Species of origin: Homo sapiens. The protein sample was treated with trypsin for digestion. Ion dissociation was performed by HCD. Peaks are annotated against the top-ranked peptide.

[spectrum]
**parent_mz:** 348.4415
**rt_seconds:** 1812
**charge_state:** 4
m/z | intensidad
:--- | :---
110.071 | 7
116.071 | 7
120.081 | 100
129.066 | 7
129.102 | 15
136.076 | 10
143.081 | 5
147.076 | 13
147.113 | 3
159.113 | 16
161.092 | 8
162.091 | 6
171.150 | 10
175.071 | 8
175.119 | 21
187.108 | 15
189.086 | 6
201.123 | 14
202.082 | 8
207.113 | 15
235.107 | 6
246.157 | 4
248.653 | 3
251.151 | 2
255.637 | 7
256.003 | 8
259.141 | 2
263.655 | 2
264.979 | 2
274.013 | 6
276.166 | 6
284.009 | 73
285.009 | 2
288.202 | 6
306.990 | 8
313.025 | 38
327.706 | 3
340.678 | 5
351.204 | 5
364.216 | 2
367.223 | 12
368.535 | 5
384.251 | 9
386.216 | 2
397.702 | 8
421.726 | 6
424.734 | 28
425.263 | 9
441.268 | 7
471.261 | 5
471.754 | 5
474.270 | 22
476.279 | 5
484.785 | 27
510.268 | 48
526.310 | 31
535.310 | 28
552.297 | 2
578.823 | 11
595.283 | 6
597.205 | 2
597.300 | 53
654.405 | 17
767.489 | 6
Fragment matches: y1+ +R at 175.119 | y2+ +L at 288.202 | y3+ +H at 425.263 | y4+ +T at 526.310 | y4++ at 263.655 | y5+ +K at 654.405 | y5++ at 327.706 | y6+ +L at 767.489 | y6++ at 384.251 | y7++ +N at 441.268 | y8++ +S at 484.785 | y9++ +T at 535.310 | y10++ +S at 578.823 | y10+++ at 386.216 | b2+ +FS at 235.107 | y8-NH3++ at 476.279 | a2+ at 207.113 | H immonium at 110.071 | F immonium at 120.081
Proposed sequence: FSSTSNLKTHLR
Assignment confidence: 99%
Not ruled out: none
Modifications: none
Formula: C60H99N19O19
Theoretical neutral mass: 1389.7365 Da
Intensity explained: 37%
Source protein: PR domain zinc finger protein 1 (PRDM1, O75626)
Taxon: Homo sapiens
Neutral mass: 1389.737 Da
Order not fixed by the main ion series: F1-S2